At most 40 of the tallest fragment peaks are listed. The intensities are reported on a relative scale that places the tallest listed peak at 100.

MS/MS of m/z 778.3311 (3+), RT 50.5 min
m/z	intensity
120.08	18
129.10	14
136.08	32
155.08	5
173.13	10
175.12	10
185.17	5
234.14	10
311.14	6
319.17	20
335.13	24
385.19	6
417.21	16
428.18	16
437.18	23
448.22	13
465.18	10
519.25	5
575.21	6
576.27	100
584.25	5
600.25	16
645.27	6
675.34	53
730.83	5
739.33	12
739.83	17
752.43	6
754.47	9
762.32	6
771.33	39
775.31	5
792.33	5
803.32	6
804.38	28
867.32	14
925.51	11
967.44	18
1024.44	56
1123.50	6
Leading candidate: YGNYFFPGTGDM[Oxidation]YEVGAESGR (very high, 99%)
PTMs: oxidation on M12
Theoretical neutral mass: 2331.9743 Da
Cleavages seen: 11 of 20
What each peak is: 175.12 [y1], 319.17 [y3], 448.22 [y4], 519.25 [y5], 576.27 [y6], 675.34 [y7], 804.38 [y8], 967.44 [y9], 771.33 [y15²⁺], 335.13 [b3], 645.27 [b5], 792.33 [b6], 739.33 [y15-CH4SO²⁺], 762.32 [y15-H2O²⁺], 775.31 [b6-NH3], 155.08 [int PG], 311.14 [int YF], 428.18 [int PGTGD], 575.21 [int PGTGDM[Oxidation]], 120.08 [F immonium], 136.08 [Y immonium], 739.83 [y15-CH4SO²⁺ iso1]

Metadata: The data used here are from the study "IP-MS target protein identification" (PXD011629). Sample details: material: SDS-PAGE gel band of immunoprecipitate; treatment: immunoprecipitation with monoclonal antibody; extract: antibody pull-down, in-gel digest. The enzyme used for digestion was trypsin. Fragmentation used: HCD.